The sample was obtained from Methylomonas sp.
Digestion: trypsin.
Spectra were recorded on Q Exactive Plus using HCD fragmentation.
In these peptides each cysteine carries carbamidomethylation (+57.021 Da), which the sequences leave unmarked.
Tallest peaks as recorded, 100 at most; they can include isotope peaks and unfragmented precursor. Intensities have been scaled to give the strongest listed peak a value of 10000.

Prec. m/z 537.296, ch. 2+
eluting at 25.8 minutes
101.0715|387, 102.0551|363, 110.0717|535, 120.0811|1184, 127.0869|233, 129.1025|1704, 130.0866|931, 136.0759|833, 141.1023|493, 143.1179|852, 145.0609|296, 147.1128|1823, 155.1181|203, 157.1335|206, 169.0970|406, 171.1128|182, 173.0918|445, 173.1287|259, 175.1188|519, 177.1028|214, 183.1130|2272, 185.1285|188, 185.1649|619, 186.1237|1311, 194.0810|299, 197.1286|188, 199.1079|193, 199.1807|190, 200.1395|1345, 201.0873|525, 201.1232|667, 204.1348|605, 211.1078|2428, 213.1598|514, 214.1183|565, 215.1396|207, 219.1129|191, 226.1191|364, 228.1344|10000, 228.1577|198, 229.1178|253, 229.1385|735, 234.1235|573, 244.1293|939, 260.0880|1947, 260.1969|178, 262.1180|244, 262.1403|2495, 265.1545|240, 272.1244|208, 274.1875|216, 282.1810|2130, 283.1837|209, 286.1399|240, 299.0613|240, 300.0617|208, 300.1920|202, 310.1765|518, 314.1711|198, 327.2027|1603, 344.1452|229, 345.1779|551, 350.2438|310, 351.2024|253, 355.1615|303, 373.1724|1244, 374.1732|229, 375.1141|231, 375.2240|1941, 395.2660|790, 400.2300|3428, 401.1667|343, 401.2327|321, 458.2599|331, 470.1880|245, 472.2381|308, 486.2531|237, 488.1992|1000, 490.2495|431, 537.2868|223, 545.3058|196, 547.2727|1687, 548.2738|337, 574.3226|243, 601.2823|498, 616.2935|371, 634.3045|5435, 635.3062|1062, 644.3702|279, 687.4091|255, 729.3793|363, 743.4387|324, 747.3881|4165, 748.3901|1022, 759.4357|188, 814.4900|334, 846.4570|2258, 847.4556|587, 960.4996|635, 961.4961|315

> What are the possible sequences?
LNVLSGDLDK (99%)

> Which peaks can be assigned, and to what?
129.1025 = y1-H2O, 130.0866 = y1-NH3, 145.0609 = SG internal, 147.1128 = y1, 173.1287 = LS-CO internal, 183.1130 = LS-H2O internal, 185.1649 = VL-CO internal, 186.1237 = NV-CO internal, 200.1395 = a2, 201.1232 = LS internal, 211.1078 = b2-NH3, 213.1598 = VL internal, 214.1183 = NV internal, 228.1344 = b2, 229.1178 = DL internal, 229.1385 = b2 M+1, 244.1293 = y2-H2O, 260.0880 = SGD internal, 262.1403 = y2, 282.1810 = VLS-H2O internal, 283.1837 = VLS-H2O internal M+1, 286.1399 = GDL internal, 300.1920 = VLS internal, 310.1765 = b3-NH3, 327.2027 = b3, 344.1452 = DLD internal, 373.1724 = LSGD internal, 374.1732 = LSGD internal M+1, 375.2240 = y3, 401.1667 = GDLD internal, 472.2381 = y4-H2O, 490.2495 = y4, 547.2727 = y5, 548.2738 = y5 M+1, 616.2935 = y6-H2O, 634.3045 = y6, 635.3062 = y6 M+1, 729.3793 = y7-H2O, 747.3881 = y7, 748.3901 = y7 M+1, 846.4570 = y8, 847.4556 = y8 M+1, 960.4996 = y9, 961.4961 = y9 M+1

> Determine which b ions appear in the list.
b2 and b3.

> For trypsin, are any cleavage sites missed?
Zero.

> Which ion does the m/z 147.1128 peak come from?
The identity of the m/z 147.1128 peak is y1: the last residue (K), charge 1+.

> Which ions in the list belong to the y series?
y1, y2, y3, y4, y5, y6, y7, y8 and y9.